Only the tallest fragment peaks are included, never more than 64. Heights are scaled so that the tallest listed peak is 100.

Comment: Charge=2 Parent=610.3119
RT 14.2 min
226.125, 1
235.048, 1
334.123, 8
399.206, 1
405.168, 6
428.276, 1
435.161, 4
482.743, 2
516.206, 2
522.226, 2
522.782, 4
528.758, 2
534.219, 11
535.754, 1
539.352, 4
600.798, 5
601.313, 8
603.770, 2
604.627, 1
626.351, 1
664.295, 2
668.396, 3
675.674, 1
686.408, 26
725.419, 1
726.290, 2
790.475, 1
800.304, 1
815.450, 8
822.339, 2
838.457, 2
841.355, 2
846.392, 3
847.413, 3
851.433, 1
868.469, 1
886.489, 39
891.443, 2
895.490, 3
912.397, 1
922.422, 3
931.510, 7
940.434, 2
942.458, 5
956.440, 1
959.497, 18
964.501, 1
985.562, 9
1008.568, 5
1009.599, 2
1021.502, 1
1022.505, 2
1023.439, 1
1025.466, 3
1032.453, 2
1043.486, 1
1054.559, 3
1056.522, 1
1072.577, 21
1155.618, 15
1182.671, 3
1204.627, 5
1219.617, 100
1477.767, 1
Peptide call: M(ox)SVAEPKSIIE
Match probability: 0.99
Mods: oxidation on M1 | Calculated monoisotopic mass: 1218.6166 Da | Error: -6.0 ppm | Protein: SRF-dependent transcription regulation-associated protein (C03H5.3, O16657) | Location: 182-192 | Organism: Caenorhabditis elegans | Stretches of unproven order: M1-S2, P6-S8
Fragment assignments: 516.21: b5-H2O+, 534.22: b5+, 539.35: internal PKSII, 601.31: precursor-H2O++, 668.40: y6-H2O+, 686.41: y6+, 815.45: y7+, 846.39: b8+, 868.47: y8-H2O+, 886.49: y8+, 895.49: b9-CH4SO+, 942.46: b9-NH3+, 959.50: b9+, 985.56: y9+, 1008.57: b10-CH4SO+, 1054.56: b10-H2O+, 1072.58: b10+, 1219.62: precursor+

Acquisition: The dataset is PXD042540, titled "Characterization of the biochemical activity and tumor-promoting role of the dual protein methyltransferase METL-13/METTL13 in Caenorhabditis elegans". Sample source (organism): Caenorhabditis elegans. Proteins were proteolysed with Glu-C.